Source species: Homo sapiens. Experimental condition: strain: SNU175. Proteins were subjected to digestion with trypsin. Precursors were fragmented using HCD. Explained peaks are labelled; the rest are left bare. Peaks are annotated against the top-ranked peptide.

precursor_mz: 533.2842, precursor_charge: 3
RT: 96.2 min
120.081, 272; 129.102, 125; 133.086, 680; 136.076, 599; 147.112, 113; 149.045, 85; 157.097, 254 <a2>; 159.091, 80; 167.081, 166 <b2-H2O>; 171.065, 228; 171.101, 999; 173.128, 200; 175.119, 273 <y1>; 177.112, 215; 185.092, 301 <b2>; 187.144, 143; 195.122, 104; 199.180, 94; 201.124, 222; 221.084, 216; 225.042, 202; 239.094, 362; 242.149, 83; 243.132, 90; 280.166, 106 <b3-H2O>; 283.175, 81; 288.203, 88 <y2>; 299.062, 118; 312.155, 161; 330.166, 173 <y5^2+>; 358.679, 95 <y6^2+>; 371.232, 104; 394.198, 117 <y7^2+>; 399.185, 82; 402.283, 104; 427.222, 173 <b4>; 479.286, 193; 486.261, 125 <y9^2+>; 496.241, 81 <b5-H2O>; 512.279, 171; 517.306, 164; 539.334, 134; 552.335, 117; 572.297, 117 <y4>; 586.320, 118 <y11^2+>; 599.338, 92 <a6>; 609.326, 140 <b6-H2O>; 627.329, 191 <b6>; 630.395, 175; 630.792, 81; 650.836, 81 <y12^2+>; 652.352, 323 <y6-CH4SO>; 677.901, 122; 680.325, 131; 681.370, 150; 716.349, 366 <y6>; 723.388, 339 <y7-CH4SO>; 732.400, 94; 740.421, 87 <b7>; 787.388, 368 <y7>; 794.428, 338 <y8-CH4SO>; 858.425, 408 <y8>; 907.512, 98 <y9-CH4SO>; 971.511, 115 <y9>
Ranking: {"PSLESLLAAGSHM[+15.9949]LR": 0.99}
Mods: oxidation on M13; Mass error: +0.9 ppm; Intensity explained: 41%; Source protein: Trinucleotide repeat-containing gene 18 protein (TNRC18, O15417); Location: 1416-1430; Species: Homo sapiens; Residues whose order the peaks leave open: P1-S2, S5-L6, H12-M13